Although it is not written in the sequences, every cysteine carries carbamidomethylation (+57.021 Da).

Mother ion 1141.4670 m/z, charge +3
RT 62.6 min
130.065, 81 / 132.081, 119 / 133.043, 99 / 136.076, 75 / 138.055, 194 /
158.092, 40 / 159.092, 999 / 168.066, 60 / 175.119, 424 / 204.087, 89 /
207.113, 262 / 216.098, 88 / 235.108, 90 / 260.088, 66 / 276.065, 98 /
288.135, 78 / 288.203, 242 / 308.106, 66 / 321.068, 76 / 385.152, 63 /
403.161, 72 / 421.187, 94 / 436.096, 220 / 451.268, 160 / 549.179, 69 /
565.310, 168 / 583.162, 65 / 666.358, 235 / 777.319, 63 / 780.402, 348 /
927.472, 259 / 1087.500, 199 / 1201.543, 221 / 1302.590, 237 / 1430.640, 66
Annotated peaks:
ion	m/z
C(cam) immonium	133.043
Y immonium	136.076
y_1-NH3+	158.092
W immonium	159.092
y_1+	175.119
a_2+	207.113
int TN	216.098
b_2+	235.108
int SGD	260.088
int CD	276.065
int WT	288.135
y_2+	288.203
int FC	308.106
int CC	321.068
int WTD-H2O	385.152
int WTD	403.161
b_3+	421.187
int CCD	436.096
y_3+	451.268
int CCDL	549.179
y_4+	565.310
int FCCD	583.162
y_5+	666.358
b_7-H2O+	777.319
y_6+	780.402
y_7+	927.472
y_8+	1087.500
y_9+	1201.543
y_10+	1302.590
y_11+	1430.640
Peptide candidates:
1) SFWTDSAFCCDLNSGDEQTNCFNTNYLR	0.90
Formula: C144H204N40O52S3
Monoisotopic mass: 3421.3710 Da
Error: +2.4 ppm
Share of listed intensity explained: 91%
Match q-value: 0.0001
Protein match: Extracellular matrix protein 1 (ECM1, F6QYS3)
Measured neutral mass: 3421.379 Da
Stretches of unproven order: S1-F2, T4-E17

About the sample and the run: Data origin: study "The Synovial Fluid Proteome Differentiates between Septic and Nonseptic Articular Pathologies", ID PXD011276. The sample was taken from Equus caballus. Recorded for this sample: material: synovial fluid; health: healthy; collection: post mortem, abattoir; extract: ProteoMiner low-abundance protein enrichment, on-bead tryptic digest. Proteolytic enzyme: trypsin. Mass spectrometer used: Q Exactive.